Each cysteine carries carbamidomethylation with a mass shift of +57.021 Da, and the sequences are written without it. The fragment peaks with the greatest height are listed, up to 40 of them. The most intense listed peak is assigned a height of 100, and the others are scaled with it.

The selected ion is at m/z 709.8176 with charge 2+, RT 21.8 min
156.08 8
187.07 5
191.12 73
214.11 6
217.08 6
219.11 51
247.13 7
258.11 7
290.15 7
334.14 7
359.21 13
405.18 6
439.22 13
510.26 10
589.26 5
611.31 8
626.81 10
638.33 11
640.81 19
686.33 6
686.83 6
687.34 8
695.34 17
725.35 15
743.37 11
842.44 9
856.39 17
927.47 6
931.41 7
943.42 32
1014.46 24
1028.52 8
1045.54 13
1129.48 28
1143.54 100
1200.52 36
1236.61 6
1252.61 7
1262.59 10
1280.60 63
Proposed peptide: AFADASMNTAYEK
Confidence in the match: 99%
Runners-up: none in contention
PTMs: none
Molecular formula: C61H91N15O22S
Calculated monoisotopic mass: 1417.6184 Da
Error: +1.6 ppm
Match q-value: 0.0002
Protein match: Cytosolic isocitrate dehydrogenase [NADP] (CICDH, Q9SRZ6)
Residues: 191-203
Precursor neutral mass: 1417.621 Da
Residues the ladder does not order: A1-F2, Y11-K13
Peak labels:
156.08 8 ?
187.07 5 internal AD
191.12 73 a2
214.11 6 ?
217.08 6 ?
219.11 51 b2
247.13 7 ?
258.11 7 internal ADA
290.15 7 b3
334.14 7 internal FAD
359.21 13 ?
405.18 6 b4
439.22 13 y3
510.26 10 y4
589.26 5 ?
611.31 8 y5
626.81 10 ?
638.33 11 ?
640.81 19 ?
686.33 6 ?
686.83 6 ?
687.34 8 ?
695.34 17 ?
725.35 15 y6
743.37 11 ?
842.44 9 ?
856.39 17 y7
927.47 6 ?
931.41 7 ?
943.42 32 y8
1014.46 24 y9
1028.52 8 ?
1045.54 13 ?
1129.48 28 y10
1143.54 100 ?
1200.52 36 y11
1236.61 6 ?
1252.61 7 ?
1262.59 10 ?
1280.60 63 ?

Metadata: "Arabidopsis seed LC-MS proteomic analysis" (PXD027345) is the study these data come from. Source species: Arabidopsis thaliana. Experimental condition: strain: Columbia-0; material: germinating seeds; genotype: wild type; extract: total protein, chloroform/methanol precipitation, tryptic digest. Proteins were subjected to digestion with trypsin. The peptide ions were fragmented by HCD; the mass spectrometer was Q Exactive HF.